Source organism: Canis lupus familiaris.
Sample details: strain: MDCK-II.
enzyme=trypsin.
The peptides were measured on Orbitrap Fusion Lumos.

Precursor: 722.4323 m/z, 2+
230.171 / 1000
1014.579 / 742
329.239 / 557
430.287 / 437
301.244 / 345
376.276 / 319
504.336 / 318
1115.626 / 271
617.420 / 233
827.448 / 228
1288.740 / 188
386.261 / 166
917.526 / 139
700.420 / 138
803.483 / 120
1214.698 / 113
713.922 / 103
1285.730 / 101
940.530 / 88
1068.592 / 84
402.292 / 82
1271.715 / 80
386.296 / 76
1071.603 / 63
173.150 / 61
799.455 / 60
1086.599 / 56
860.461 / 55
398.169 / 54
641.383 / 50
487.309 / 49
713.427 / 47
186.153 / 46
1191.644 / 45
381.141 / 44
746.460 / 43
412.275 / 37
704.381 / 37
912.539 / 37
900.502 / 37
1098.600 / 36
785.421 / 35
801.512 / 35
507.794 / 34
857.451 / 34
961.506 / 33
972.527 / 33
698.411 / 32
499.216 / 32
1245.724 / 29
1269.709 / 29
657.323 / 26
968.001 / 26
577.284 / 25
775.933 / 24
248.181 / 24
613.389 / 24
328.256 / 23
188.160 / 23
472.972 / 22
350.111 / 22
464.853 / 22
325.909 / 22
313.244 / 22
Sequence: [TMT6plex]-VTPNGEIQK[TMT6plex] - 99%
Calculated monoisotopic mass: 1442.8499 Da | Error: +0.1 ppm | Intensity explained: 76% | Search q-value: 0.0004 | Observed mass: 1442.850 Da | Stretches of unproven order: none
Fragment annotation:
| m/z | ion |
|---|---|
| 230.17 | tag ion |
| 1014.58 | y7 |
| 329.24 | b1 |
| 430.29 | b2 |
| 301.24 | a1 |
| 376.28 | y1 |
| 504.34 | y2 |
| 1115.63 | y8 |
| 617.42 | y3 |
| 827.45 | b6 |
| 917.53 | y6 |
| 803.48 | y5 |
| 713.92 | precursor-NH3++ |
| 940.53 | b7 |
| 1068.59 | b8 |
| 402.29 | a2 |
| 799.46 | a6 |
| 398.17 | int PNGE |
| 641.38 | b4 |
| 487.31 | y2-NH3 |
| 713.43 | precursor-H2O++ |
| 746.46 | y4 |
| 412.28 | b2-H2O |
| 912.54 | a7 |
| 900.50 | y6-NH3 |
| 1098.60 | y8-NH3 |
| 507.79 | y7++ |
| 698.41 | b5 |
| 613.39 | a4 |